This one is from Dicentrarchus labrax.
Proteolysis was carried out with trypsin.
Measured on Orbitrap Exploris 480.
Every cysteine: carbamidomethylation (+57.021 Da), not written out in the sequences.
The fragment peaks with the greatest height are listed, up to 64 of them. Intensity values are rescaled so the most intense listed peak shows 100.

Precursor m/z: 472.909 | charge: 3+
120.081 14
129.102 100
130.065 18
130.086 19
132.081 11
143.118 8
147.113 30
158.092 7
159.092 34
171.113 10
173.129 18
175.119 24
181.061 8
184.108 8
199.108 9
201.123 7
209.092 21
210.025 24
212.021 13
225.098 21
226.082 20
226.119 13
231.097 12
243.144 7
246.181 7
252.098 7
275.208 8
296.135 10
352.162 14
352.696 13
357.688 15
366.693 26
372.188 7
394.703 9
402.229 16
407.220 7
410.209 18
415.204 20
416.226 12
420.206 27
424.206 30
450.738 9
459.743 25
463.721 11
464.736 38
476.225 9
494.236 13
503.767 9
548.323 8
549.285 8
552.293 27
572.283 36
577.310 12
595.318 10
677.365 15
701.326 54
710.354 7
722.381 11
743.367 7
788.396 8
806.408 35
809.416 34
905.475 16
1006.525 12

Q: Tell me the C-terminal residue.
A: K (lysine).

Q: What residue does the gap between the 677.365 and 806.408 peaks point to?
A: The gap comes to 129.043. The residue that fits is glutamate (E), residue mass 129.043.

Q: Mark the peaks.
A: 147.113 -> y(1) +K | 275.208 -> y(2) +K | 548.323 -> y(4) +CL | 677.365 -> y(5) +E | 806.408 -> y(6) +E | 905.475 -> y(7) +V | 1006.525 -> y(8) +T | 503.767 -> y(8)^2 | 552.293 -> y(9)^2 +P | 129.102 -> y(1)-18 | 130.086 -> y(1)-17 | 788.396 -> y(6)-18 | 394.703 -> y(6)-18^2 | 225.098 -> b(2)-18 | 226.082 -> b(2)-17 | 296.135 -> b(3)-18 | 494.236 -> b(5)-18

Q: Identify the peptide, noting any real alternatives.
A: QNAPTVEECLKK (prob. 99%)

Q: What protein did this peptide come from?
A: Serotransferrin (A0A8C4EL87), residues 403 to 414; number of other genes with the same peptide: 5.

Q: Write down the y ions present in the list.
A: y1, y2, y4, y5, y6, y7, y8 and y9.

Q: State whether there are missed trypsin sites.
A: Yes; the enzyme missed 1, after K11.